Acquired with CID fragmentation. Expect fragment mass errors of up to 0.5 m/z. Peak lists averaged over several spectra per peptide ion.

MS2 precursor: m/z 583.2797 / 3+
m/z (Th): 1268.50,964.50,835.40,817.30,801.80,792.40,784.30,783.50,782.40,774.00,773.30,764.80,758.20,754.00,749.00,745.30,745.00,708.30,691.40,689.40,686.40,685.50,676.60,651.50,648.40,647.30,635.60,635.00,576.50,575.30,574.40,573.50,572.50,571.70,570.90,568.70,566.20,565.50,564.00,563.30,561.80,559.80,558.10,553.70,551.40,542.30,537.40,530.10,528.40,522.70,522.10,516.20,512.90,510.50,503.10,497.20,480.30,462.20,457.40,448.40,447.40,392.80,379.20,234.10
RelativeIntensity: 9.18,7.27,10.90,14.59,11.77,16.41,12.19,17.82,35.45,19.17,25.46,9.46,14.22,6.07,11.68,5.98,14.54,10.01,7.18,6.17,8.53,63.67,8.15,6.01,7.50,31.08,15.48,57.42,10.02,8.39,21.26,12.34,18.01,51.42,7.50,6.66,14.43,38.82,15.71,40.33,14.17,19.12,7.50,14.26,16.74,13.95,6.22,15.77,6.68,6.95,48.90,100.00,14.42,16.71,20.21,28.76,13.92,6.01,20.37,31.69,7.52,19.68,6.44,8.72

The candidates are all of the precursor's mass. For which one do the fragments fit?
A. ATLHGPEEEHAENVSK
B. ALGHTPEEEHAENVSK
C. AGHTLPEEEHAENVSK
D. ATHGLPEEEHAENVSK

It's B: ALGHTPEEEHAENVSK.

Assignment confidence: 0.99
Identified fragments: 234.10 is y2 | 447.40 is y4 | 576.50 is y5 | 647.30 is y6 | 392.80 is y7^2 | 1268.50 is y11 | 635.00 is y11^2 | 685.50 is y12^2 | 754.00 is y13^2 | 503.10 is y13^3 | 782.40 is y14^2 | 559.80 is y15^3 | 379.20 is b4 | 480.30 is b5 | 835.40 is b8 | 964.50 is b9 | 551.40 is b10^2 | 651.50 is b12^2 | 708.30 is b13^2 | 758.20 is b14^2 | 801.80 is b15^2 | 448.40 is y8-H2O^2 | 512.90 is y9-H2O^2 | 745.00 is y13-H2O^2 | 462.20 is b5-H2O | 817.30 is b8-H2O | 542.30 is b10-H2O^2 | 749.00 is b14-H2O^2 | 792.40 is b15-H2O^2 | 457.40 is y8^2 or y12^3 | 522.10 is y9^2 or y14^3 | 648.40 is y6 13C